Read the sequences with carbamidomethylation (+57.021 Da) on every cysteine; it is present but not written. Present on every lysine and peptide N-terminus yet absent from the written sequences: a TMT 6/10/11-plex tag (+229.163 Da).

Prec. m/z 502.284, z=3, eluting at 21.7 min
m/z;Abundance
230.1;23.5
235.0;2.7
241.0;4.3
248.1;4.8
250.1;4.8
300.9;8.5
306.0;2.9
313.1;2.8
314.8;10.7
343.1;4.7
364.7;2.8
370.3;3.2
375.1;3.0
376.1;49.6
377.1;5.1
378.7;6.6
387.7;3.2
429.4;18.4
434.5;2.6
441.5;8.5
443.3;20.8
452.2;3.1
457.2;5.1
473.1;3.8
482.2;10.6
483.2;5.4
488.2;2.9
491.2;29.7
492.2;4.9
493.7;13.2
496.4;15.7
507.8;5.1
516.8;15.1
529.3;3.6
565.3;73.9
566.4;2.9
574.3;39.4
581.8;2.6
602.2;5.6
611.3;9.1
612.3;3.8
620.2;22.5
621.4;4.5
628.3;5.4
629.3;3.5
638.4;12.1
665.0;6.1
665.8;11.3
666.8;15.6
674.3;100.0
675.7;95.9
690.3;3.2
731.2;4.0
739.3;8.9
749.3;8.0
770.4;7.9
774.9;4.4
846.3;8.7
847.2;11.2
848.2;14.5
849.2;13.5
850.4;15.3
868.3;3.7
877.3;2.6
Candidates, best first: {"LREQEEDK": 0.99}
Modifications: only the fixed ones
Formula: C58[13C]8H111N15[15N]2O22
Calculated monoisotopic mass: 1503.8299 Da
Bond coverage: 6 of 7
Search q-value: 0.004
Order taken from the database: R2-E3
Interpreted peaks: 376.1 = y1, 491.2 = y2, 620.2 = y3, 749.3 = y4, 375.1 = y4++, 877.3 = y5, 581.8 = y7++, 343.1 = b1, 628.3 = b3, 314.8 = b3++, 378.7 = b4++, 443.3 = b5++, 507.8 = b6++, 565.3 = b7++, 482.2 = b2-NH3, 611.3 = b3-NH3, 496.4 = parent-H2O+++, 377.1 = y1 isotope, 492.2 = y2 isotope, 612.3 = b3-NH3 isotope, 621.4 = y3 isotope

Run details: Species in the dataset: Homo sapiens and Mus musculus. Sample conditions: material: hippocampus; tmt channels: Ubqln2 knockout and wild type littermates mixed; method: TMT10-plex SPS-MS3, Orbitrap Fusion; fraction: 9. Proteins were cut into peptides with trypsin. Fragmentation used: CID. Fragment m/z values are accurate only to about 0.5.